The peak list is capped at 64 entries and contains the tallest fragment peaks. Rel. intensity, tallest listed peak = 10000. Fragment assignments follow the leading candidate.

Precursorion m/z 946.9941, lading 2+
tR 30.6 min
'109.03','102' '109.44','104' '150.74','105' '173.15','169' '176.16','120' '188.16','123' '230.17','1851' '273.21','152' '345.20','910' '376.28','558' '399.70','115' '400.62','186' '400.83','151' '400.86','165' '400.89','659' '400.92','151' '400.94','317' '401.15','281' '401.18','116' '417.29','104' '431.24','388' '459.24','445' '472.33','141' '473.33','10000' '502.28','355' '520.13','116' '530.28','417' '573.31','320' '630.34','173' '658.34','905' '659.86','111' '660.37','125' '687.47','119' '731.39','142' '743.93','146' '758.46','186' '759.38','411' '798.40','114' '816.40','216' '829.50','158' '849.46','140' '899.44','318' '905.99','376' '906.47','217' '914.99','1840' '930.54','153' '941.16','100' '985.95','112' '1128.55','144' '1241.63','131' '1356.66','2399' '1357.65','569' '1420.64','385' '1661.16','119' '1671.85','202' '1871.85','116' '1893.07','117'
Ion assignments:
376.28: y1
473.33: y2
758.46: y5
829.50: y6
930.54: y7
345.20: b1
459.24: b2
530.28: b3
658.34: b4
759.38: b5
816.40: b6
1420.64: b12
798.40: b6-H2O
899.44: b7-CH4SO
1128.55: b10-CH4SO
1241.63: b11-CH4SO
1356.66: b12-CH4SO
431.24: a2
502.28: a3
630.34: a4
731.39: a5
914.99: precursor-CH4SO²⁺
230.17: intact tag
Interpretation: (tmt)-DNAQTGM(ox)TAGLDPK(tmt) (confidence 0.99)
Modified residues: a TMT 6/10/11-plex tag on the N-terminus, oxidation on M7 and a TMT 6/10/11-plex tag on K14; Chemical formula: C73[13C]8H135N19[15N]2O28S; Error: +1.1 ppm; Matched intensity: 78%; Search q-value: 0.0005; Organism: Rattus norvegicus; Residues the ladder does not order: G10-D12

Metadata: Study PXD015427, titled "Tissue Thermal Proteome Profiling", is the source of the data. The biological material was derived from Rattus norvegicus. Proteins were digested with trypsin. Instrument used: Q Exactive. Fragmentation used: HCD.